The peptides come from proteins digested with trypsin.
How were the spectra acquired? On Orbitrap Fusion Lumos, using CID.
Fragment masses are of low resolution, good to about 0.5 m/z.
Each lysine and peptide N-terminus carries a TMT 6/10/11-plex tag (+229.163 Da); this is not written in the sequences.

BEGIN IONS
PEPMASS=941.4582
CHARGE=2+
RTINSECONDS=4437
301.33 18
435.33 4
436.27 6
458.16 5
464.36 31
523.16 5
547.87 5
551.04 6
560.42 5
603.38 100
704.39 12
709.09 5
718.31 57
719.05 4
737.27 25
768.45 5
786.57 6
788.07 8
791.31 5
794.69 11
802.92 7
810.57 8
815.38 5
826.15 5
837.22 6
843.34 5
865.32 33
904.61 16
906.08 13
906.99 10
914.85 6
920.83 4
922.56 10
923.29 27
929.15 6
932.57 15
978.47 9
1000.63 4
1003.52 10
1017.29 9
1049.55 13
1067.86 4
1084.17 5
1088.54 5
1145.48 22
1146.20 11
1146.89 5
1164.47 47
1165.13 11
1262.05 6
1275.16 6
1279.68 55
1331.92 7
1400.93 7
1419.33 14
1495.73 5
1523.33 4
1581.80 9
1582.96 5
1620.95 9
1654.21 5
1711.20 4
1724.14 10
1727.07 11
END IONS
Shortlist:
1. AYSGEGAIADDAGNVSR - 99%
Elemental formula: C75[13C]4H125N22[15N]O30
Monoisotopic mass: 1880.9067 Da
Mass error: -2.6 ppm
Intensity explained: 62%
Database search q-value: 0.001
Peak labels: 301.33 (b1), 436.27 (a2), 458.16 (y4-NH3), 464.36 (b2), 523.16 (a3), 603.38 (y6), 718.31 (y7), 737.27 (b5), 791.31 (y16^2), 815.38 (y8-H2O), 865.32 (b7), 904.61 (y9), 932.57 (precursor-H2O^2), 978.47 (b8), 1017.29 (y10), 1049.55 (b9), 1088.54 (y11), 1145.48 (y12), 1164.47 (b10), 1279.68 (b11), 1581.80 (y16), 1582.96 (y16 iso1), 1620.95 (b15)